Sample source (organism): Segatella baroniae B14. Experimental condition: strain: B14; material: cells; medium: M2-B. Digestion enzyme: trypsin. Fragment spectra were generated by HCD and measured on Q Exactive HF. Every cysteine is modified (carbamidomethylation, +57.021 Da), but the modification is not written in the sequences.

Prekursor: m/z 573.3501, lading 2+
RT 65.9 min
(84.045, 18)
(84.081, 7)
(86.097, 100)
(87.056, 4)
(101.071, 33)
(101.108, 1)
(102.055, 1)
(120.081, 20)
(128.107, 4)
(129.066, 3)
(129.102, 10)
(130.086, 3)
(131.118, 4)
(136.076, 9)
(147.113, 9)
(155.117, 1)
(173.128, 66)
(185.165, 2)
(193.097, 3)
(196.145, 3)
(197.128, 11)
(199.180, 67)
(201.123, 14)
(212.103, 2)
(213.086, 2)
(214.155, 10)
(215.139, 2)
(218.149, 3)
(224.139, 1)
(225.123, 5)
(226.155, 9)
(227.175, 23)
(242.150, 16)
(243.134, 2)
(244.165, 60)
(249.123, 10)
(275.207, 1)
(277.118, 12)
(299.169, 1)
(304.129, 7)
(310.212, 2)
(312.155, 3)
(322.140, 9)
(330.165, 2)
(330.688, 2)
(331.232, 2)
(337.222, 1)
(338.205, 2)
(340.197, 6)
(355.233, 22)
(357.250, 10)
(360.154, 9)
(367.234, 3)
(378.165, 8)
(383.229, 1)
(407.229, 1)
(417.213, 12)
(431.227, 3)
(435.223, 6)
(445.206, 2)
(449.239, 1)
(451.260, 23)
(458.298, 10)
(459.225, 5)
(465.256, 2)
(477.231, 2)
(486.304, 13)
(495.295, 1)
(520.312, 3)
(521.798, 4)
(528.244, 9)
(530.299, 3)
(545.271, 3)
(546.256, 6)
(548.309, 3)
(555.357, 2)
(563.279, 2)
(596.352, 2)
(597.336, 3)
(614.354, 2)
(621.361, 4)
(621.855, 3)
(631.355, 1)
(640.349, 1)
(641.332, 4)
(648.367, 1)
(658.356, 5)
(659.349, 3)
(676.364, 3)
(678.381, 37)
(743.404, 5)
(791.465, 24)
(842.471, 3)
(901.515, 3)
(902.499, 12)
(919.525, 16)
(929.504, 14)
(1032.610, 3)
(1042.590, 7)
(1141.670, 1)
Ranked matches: {"LLQIGYTLPK": "99%"}
Mods: none | Elemental formula: C55H92N12O14 | Precursor mass error: +0.0 ppm | Explained intensity: 64% | Bonds covered: 9 of 9 | Source protein: TonB-dependent receptor (PBR_0283, D8DV04) | Residues: 1099-1108 | Organism: Segatella baroniae | Measured neutral mass: 1144.686 Da
Fragment assignments:
m/z 84.045: immonium Q-NH3
m/z 84.081: immonium K-NH3
m/z 86.097: immonium L/I
m/z 101.071: immonium Q
m/z 101.108: immonium K
m/z 129.102: y1-H2O
m/z 130.086: y1-NH3
m/z 136.076: immonium Y
m/z 147.113: y1
m/z 197.128: int TL-H2O
m/z 199.180: a2
m/z 214.155: int LQ-CO
m/z 215.139: int TL
m/z 226.155: y2-H2O
m/z 227.175: b2
m/z 242.150: int LQ
m/z 244.165: y2
m/z 299.169: int QIG
m/z 304.129: int GYT-H2O
m/z 322.140: int GYT
m/z 330.688: y6-H2O 2+
m/z 337.222: b3-H2O
m/z 338.205: b3-NH3
m/z 355.233: b3
m/z 357.250: y3
m/z 435.223: int IGYT
m/z 451.260: y8-H2O 2+
m/z 458.298: y4
m/z 621.361: y5
m/z 678.381: y6
m/z 791.465: y7
m/z 901.515: y8-H2O
m/z 902.499: y8-NH3
m/z 919.525: y8
m/z 1032.610: y9
Probable co-eluting peptide: SIFETVISVEQPNKK (3+), giving b2 201.123, y2 275.207, b4 477.231, y4 486.304, y6 743.404, y7 842.471, y8 929.504, y9 1042.590